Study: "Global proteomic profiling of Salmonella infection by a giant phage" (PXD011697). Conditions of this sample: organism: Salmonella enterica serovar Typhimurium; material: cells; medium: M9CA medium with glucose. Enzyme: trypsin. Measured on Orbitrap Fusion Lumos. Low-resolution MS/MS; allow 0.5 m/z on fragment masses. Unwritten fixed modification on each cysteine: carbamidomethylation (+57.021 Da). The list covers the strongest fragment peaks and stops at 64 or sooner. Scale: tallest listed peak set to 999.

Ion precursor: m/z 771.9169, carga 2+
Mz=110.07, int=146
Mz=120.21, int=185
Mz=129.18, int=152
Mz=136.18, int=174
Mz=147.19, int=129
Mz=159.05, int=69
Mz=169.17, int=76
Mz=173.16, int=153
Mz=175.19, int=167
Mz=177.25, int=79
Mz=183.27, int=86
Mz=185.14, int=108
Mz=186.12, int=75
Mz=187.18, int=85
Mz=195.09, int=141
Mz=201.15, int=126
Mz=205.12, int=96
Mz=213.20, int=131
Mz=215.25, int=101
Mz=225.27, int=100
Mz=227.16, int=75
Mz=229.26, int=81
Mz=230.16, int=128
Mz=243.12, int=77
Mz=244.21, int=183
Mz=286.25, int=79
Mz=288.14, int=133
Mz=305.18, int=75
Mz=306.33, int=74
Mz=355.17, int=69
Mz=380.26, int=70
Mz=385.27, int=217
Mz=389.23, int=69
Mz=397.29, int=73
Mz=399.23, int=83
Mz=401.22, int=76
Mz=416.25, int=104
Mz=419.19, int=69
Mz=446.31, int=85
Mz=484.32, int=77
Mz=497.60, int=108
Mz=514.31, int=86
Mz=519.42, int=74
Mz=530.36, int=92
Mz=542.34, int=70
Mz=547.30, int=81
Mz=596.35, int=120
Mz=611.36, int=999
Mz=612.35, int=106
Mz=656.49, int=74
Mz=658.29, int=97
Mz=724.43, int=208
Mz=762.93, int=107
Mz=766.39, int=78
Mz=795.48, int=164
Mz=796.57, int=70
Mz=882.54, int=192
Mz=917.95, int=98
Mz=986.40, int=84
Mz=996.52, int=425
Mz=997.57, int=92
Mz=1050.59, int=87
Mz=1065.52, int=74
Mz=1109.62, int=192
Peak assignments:
175.19,y1
385.27,y3
514.31,y4
611.36,y5
724.43,y6
795.48,y7
882.54,y8
996.52,y9
1109.62,y10
205.12,b2
547.30,b5
389.23,y7-H2O²⁺
187.18,b2-H2O
416.25,b4-H2O
530.36,b5-NH3
177.25,a2
519.42,a5
288.14,b3-H2O or y2
762.93,precursor-H2O²⁺
120.21,immonium F
612.35,y5 M+1
796.57,y7 M+1
997.57,y9 M+1
Putative IDs:
1. GFTQLNSAIPEPLR | very low, 35%
2. GFTQLNSALPEPLR | very low, 30%
3. GFTQLNSAIPEPIR | very low, 30%
The sequence fits with Ile and with Leu.
Measured neutral mass: 1541.819 Da